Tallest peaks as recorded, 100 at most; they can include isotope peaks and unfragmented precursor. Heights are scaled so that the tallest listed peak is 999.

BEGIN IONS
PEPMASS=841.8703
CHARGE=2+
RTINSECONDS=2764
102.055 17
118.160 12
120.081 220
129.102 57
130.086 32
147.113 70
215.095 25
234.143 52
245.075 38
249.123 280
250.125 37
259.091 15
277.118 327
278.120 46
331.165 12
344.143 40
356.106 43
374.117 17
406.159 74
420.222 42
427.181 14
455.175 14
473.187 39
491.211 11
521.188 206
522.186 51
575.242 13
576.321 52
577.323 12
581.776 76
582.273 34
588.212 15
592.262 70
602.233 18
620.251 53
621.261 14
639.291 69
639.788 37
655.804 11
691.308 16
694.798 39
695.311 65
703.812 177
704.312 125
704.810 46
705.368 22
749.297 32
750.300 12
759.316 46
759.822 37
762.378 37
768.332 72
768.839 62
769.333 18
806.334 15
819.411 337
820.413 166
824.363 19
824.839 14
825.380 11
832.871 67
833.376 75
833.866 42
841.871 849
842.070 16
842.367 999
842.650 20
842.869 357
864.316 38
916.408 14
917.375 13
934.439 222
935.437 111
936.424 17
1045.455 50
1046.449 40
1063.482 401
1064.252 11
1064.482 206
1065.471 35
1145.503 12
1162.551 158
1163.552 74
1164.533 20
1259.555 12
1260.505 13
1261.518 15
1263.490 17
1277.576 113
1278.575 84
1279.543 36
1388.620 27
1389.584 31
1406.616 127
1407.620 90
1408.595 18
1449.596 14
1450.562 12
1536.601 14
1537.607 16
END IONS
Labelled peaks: immonium E (102.06) | immonium F (120.08) | y(1)-H2O (129.10) | y(1)-NH3 (130.09) | y(1) (147.11) | y(2) (234.14) | internal-ED (245.08) | a(2) (249.12) | a(2) 13C (250.13) | internal-EE (259.09) | b(2) (277.12) | b(2) 13C (278.12) | internal-EDV (344.14) | internal-EED-H2O (356.11) | internal-EED (374.12) | b(3) (406.16) | y(3) (420.22) | internal-EEDV (473.19) | b(4) (521.19) | y(4) (576.32) | y(4) 13C (577.32) | y(10)++ (581.78) | y(10)++ 13C (582.27) | a(5) (592.26) | b(5)-H2O (602.23) | b(5) (620.25) | y(11)++ (639.29) | y(11)++ 13C (639.79) | y(12)-H2O++ (694.80) | y(12)-NH3++ (695.31) | y(12)++ (703.81) | y(12)++ 13C (704.31) | y(12)++ 13C2 (704.81) | y(5) (705.37) | b(6) (749.30) | b(6) 13C (750.30) | y(13)-H2O++ (759.32) | y(13)-H2O++ 13C (759.82) | y(6) (762.38) | y(13)++ (768.33) | y(13)++ 13C (768.84) | y(7) (819.41) | y(7) 13C (820.41) | precursor-H2O++ (832.87) | precursor-H2O++ 13C (833.38) | precursor++ (841.87) | precursor++ 13C (842.37) | precursor++ 13C2 (842.87) | b(7) (864.32) | y(8) (934.44) | y(8) 13C (935.44) | y(9)-H2O (1045.46) | y(9)-H2O 13C (1046.45) | y(9) (1063.48) | y(9) 13C (1064.48) | y(10)-NH3 (1145.50) | y(10) (1162.55) | y(10) 13C (1163.55) | y(11)-H2O (1259.56) | b(11) (1263.49) | y(11) (1277.58) | y(11) 13C (1278.58) | y(12)-H2O (1388.62) | y(12)-NH3 (1389.58) | y(12) (1406.62) | y(12) 13C (1407.62) | b(12) (1449.60) | b(13) (1536.60) | b(13) 13C (1537.61)
Peptide: FEEDVEDGGERWSK [very high]
Modified residues: none
Elemental formula: C72H103N19O28
Monoisotopic mass: 1681.7220 Da
Cleavages seen: 13 of 13
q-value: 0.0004
Observed mass: 1681.726 Da

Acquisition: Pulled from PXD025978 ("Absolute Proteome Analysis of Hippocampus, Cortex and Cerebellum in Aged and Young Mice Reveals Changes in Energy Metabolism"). organism=Mus musculus. Recorded for this sample: strain: C57BL/10J; extract: SDS lysate, MED FASP LysC and trypsin digest. The protein sample was treated with trypsin for digestion. Instrument: Q Exactive HF; fragmentation: HCD.